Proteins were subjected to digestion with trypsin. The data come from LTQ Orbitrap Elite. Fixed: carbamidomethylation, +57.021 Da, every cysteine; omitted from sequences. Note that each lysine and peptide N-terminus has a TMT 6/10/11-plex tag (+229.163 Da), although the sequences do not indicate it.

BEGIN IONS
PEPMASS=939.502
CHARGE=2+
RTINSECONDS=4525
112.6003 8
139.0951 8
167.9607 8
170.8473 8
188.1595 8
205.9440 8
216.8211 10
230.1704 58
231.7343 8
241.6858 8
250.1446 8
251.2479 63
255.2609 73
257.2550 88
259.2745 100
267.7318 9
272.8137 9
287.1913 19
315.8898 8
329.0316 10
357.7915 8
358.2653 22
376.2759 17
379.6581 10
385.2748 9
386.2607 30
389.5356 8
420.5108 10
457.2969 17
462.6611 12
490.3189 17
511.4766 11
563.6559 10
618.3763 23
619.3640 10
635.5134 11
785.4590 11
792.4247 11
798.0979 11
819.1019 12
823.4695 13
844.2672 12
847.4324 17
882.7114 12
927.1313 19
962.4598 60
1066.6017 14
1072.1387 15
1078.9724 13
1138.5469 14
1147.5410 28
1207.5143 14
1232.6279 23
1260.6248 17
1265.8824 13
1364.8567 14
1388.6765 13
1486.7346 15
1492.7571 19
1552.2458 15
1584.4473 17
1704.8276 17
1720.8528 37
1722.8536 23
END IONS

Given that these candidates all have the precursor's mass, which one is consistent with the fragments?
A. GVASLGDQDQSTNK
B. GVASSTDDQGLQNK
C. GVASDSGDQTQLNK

Candidate B, GVASSTDDQGLQNK.

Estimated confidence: 0.99
Assigned peaks: y1 376.2759; y2 490.3189; y3 618.3763; y12 1492.7571; b1 287.1913; b2 386.2607; b3 457.2969; b7 847.4324; b8 962.4598; b10 1147.5410; b11 1260.6248; b12 1388.6765; a2 358.2653; a11 1232.6279; tag ion 230.1704